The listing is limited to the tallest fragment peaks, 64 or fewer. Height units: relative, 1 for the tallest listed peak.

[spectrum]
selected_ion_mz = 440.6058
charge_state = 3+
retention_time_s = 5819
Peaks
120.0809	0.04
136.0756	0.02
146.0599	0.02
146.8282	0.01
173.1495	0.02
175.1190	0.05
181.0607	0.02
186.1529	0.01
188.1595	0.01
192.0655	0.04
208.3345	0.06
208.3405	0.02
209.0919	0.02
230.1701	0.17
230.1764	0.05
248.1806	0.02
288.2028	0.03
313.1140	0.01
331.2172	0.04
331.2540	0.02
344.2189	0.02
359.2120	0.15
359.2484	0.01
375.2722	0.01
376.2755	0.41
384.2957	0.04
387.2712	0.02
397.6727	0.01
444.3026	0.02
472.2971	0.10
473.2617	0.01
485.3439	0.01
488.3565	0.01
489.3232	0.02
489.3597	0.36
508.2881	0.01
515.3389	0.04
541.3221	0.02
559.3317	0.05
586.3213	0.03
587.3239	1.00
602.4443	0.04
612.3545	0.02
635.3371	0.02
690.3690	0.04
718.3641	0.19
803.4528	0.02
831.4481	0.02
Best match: (tmt)-EIDMLLK(tmt)
Match confidence: near certain
Molecular formula: C54[13C]8H108N10[15N]2O16S
Bonds covered: 6 of 6
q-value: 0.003
Source protein: Programmed cell death protein 4 (PDCD4, Q53EL6)
Location: 330-336
Precursor neutral mass: 1318.796 Da
Fragment assignments: 230.1701 -> intact tag, 331.2172 -> a1, 359.2120 -> b1, 359.2484 -> y1-NH3, 376.2755 -> y1, 444.3026 -> a2, 472.2971 -> b2, 489.3597 -> y2, 559.3317 -> a3, 587.3239 -> b3, 602.4443 -> y3, 690.3690 -> a4, 718.3641 -> b4, 803.4528 -> a5, 831.4481 -> b5

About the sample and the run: Material from Homo sapiens was analysed. Experimental condition: run type: fraction series; material: cells; fraction: 4. The digest was prepared with trypsin. The peptide ions were fragmented by HCD; the mass spectrometer was Q Exactive HF.